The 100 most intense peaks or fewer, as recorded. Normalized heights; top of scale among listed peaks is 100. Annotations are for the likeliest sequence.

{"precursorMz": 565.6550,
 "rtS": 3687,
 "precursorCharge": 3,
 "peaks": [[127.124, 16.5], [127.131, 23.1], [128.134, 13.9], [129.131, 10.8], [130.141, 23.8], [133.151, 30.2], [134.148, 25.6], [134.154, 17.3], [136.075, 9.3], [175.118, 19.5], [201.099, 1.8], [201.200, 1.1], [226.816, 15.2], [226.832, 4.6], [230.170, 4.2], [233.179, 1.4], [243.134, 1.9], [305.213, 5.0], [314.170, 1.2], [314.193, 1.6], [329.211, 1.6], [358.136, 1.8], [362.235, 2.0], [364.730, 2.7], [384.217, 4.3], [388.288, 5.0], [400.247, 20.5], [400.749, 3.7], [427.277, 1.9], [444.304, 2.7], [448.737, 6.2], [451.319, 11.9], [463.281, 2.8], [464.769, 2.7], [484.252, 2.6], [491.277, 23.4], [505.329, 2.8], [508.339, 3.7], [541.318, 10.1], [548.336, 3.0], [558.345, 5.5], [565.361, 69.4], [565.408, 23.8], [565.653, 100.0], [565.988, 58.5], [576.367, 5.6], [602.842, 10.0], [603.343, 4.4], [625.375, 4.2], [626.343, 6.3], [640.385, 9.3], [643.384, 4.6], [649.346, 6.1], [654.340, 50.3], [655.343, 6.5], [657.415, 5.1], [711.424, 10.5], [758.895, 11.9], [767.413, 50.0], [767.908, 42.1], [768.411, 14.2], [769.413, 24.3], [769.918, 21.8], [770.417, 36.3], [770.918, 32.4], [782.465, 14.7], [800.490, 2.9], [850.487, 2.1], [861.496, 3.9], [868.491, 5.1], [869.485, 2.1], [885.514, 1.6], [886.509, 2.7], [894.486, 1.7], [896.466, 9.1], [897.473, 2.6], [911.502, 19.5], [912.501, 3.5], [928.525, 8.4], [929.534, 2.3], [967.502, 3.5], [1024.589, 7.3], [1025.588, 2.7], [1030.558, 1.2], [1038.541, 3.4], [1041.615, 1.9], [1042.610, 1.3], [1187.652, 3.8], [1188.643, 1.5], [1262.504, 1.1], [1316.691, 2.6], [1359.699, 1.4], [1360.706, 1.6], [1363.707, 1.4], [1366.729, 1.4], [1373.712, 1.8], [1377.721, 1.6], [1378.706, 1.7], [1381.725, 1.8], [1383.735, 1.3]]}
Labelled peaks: 127.124: reporter; 127.131: reporter; 128.134: reporter; 129.131: reporter; 130.141: reporter; 133.151: reporter; 134.148: reporter; 134.154: reporter; 136.075: immonium Y; 175.118: y1; 243.134: IE internal; 305.213: intact tag; 314.170: IEA internal; 314.193: y2-NH3; 329.211: y5++; 362.235: b1; 364.730: y6++; 400.247: y7++; 400.749: y7++ M+1; 427.277: y3-NH3; 444.304: y3; 463.281: a2; 464.769: y8++; 491.277: b2; 541.318: y4-NH3; 558.345: y4; 565.653: precursor+++; 565.988: precursor+++ M+1; 602.842: y10++; 603.343: y10++ M+1; 626.343: a3; 640.385: y5-NH3; 654.340: b3; 655.343: b3 M+1; 657.415: y5; 711.424: y6-NH3; 782.465: y7-NH3; 896.466: b5; 897.473: b5 M+1; 911.502: y8-NH3; 912.501: y8-NH3 M+1; 928.525: y8; 929.534: y8 M+1; 967.502: b6; 1024.589: y9-NH3; 1025.588: y9-NH3 M+1; 1038.541: b7; 1041.615: y9; 1042.610: y9 M+1; 1187.652: y10-NH3; 1316.691: y11-NH3
Possible peptides:
1. (+304.21)-GEYIEAAVNLRR (0.99)
Monoisotopic mass: 1693.9436 Da; Share of listed intensity explained: 58%; Backbone bonds with an ion: 10 of 11; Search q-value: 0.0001; Neutral mass: 1693.943 Da

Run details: Protease for the digest: trypsin. Data acquired on Orbitrap Fusion Lumos.